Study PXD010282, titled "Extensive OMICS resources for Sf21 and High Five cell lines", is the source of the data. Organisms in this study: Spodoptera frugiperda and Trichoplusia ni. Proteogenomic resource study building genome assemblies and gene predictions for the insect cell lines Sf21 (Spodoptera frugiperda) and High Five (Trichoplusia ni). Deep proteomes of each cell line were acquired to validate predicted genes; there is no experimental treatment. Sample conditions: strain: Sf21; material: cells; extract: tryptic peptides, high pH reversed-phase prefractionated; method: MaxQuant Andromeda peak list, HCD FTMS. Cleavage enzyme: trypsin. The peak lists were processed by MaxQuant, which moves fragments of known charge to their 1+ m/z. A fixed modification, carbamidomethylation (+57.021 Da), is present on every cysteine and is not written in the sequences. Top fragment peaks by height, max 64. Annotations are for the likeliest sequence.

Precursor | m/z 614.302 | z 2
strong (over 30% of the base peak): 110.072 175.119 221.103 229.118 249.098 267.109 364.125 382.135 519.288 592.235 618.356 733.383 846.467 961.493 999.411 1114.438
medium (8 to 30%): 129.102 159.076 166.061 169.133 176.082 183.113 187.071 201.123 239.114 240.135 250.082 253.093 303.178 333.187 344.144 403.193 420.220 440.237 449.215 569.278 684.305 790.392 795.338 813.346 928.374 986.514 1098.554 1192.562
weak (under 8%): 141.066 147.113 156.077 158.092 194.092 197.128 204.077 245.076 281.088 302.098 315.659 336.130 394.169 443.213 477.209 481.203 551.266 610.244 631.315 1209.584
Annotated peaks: 175.119 [y(1)] | 333.187 [y(3)] | 420.220 [y(4)] | 519.288 [y(5)] | 618.356 [y(6)] | 733.383 [y(7)] | 846.467 [y(8)] | 961.493 [y(9)] | 1098.554 [y(10)] | 267.109 [b(2)] | 382.135 [b(3)] | 610.244 [b(5)] | 158.092 [y(1)-NH3] | 403.193 [y(4)-NH3] | 249.098 [b(2)-H2O] | 364.125 [b(3)-H2O] | 477.209 [b(4)-H2O] | 592.235 [b(5)-H2O] | 239.114 [a(2)] | 141.066 [internal GT-H2O] | 159.076 [internal GT] | 201.123 [internal DL-CO] | 229.118 [internal DL] | 253.093 [internal HD] | 344.144 [internal DLD] | 443.213 [internal DLDV] | 481.203 [internal HDLD] | 110.072 [immonium H]
Peptide: EHDLDVVSGTR - almost certain, 99%
Modified residues: none; Calculated monoisotopic mass: 1226.5891 Da; Intensity explained: 64%; Source protein: Dolichol-phosphate mannosyltransferase subunit 1 (LOC118277127, A0A2H1V4Q7); Position in protein: 126-136; Species: Spodoptera frugiperda; Neutral mass: 1226.589 Da